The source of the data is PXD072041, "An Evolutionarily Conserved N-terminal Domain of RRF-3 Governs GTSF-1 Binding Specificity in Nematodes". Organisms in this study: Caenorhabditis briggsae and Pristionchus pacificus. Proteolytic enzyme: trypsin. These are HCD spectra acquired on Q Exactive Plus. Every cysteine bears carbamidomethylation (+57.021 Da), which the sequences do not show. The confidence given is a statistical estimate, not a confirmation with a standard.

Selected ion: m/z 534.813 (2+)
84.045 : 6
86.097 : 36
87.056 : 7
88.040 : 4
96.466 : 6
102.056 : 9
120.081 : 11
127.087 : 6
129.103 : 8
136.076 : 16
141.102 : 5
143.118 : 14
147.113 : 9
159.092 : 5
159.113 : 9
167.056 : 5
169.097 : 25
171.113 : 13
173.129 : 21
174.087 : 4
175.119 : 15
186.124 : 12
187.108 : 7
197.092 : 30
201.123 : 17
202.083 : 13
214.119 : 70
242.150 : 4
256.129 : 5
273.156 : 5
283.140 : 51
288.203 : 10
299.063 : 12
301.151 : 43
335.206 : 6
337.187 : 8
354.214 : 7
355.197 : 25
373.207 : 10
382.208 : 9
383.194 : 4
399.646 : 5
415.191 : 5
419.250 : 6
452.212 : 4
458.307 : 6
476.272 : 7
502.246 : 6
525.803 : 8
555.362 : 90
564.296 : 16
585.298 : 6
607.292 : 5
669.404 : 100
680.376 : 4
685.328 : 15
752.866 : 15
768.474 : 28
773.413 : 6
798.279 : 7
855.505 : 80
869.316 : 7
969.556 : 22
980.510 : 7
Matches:
1. VNSVNPGIIR: 99%
Modified residues: none; Calculated monoisotopic mass: 1067.6087 Da; Intensity explained: 71%; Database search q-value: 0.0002; Organism: Pristionchus pacificus; Measured neutral mass: 1067.611 Da; Residues the ladder does not order: G7-I8
Peaks accounted for: 86.097 Imm-L/I; 87.056 Imm-N; 143.118 internal GI-CO; 159.113 internal SV-CO; 169.097 internal SV-H2O; 171.113 internal GI; 174.087 internal NS-CO; 175.119 y1; 186.124 a2; 187.108 internal SV; 197.092 b2-NH3; 202.083 internal NS; 214.119 b2; 273.156 a3; 283.140 b3-H2O; 288.203 y2; 301.151 b3; 335.206 y6 2+; 382.208 b4-H2O; 383.194 b4-NH3; 415.191 internal NSVN; 419.250 y8-H2O 2+; 458.307 y4; 476.272 y9-H2O 2+; 525.803 precursor-H2O 2+; 555.362 y5; 669.404 y6; 768.474 y7; 855.505 y8; 969.556 y9